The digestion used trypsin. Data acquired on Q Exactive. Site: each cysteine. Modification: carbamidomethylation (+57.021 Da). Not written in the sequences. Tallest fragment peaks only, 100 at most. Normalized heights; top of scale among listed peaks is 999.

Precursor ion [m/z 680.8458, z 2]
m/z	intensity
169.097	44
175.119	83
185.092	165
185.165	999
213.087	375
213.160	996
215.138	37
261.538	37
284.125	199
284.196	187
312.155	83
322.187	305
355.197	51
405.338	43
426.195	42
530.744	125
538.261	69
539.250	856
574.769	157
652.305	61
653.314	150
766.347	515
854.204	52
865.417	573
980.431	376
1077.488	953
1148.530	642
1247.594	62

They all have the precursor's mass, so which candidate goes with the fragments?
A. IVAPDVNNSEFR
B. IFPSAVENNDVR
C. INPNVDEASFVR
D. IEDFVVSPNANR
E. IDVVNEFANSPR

Answer: A, IVAPDVNNSEFR. Matched ions (b and y): 13 for A, 2 for B, 3 for C, 2 for D and 2 for E.

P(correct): 99%
Assignments:
  175.12 y1
  322.19 y2
  538.26 y4
  652.31 y5
  766.35 y6
  865.42 y7
  1077.49 y9
  539.25 y9²⁺
  1148.53 y10
  574.77 y10²⁺
  1247.59 y11
  213.16 b2
  284.20 b3
  185.17 a2
  169.10 AP internal
  185.09 PD-CO internal
  213.09 PD internal
  284.13 APD internal
  312.16 PDV internal
  426.20 PDVN internal